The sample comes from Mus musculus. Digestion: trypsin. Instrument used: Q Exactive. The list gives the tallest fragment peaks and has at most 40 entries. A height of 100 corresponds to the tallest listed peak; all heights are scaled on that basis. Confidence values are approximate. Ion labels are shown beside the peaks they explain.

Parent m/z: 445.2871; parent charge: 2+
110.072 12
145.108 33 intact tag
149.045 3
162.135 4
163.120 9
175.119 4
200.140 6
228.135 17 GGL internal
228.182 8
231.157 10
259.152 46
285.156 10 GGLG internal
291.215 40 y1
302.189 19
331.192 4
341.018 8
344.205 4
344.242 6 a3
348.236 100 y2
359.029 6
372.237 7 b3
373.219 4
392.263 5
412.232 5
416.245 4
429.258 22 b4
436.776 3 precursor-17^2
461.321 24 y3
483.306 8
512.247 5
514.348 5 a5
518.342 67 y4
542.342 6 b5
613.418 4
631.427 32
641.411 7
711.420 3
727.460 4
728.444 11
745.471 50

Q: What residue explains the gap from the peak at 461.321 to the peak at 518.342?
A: The interval measures 57.021 and matches glycine (G), residue mass 57.021.

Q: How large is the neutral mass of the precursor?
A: M = (m/z − 1.00728) × 2 = 888.560 Da.

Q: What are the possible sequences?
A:
* (+144.10)-AVGGLGK(+144.10): strong